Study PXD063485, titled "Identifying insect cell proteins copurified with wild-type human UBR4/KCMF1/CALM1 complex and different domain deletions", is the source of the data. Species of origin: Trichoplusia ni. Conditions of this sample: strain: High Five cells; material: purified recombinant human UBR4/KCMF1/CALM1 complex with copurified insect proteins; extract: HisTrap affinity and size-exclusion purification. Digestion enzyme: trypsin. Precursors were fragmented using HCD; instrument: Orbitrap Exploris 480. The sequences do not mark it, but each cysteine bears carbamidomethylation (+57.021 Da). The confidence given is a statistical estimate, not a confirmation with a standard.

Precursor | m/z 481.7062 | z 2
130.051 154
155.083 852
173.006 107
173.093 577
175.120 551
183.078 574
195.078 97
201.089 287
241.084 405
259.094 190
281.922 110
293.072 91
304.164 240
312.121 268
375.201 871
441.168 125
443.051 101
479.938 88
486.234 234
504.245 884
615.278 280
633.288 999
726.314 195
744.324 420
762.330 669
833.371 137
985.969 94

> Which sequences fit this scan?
{"EAEEEAER": "99%"}

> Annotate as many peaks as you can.
633.288 = y5; 504.245 = y4; 375.201 = y3; 762.330 = y6; 173.093 = a2; 183.078 = b2-H2O; 175.120 = y1; 744.324 = y6-H2O; 241.084 = internal-EE-H2O; 201.089 = b2; 615.278 = y5-H2O; 312.121 = b3-H2O; 304.164 = y2; 486.234 = y4-H2O; 259.094 = internal-EE; 833.371 = y7; 441.168 = b4-H2O

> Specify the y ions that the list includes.
y1, y2, y3, y4, y5, y6 and y7.

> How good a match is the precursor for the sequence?
The theoretical m/z is 481.7067, which gives an error of -1.1 ppm.

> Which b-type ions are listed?
b2.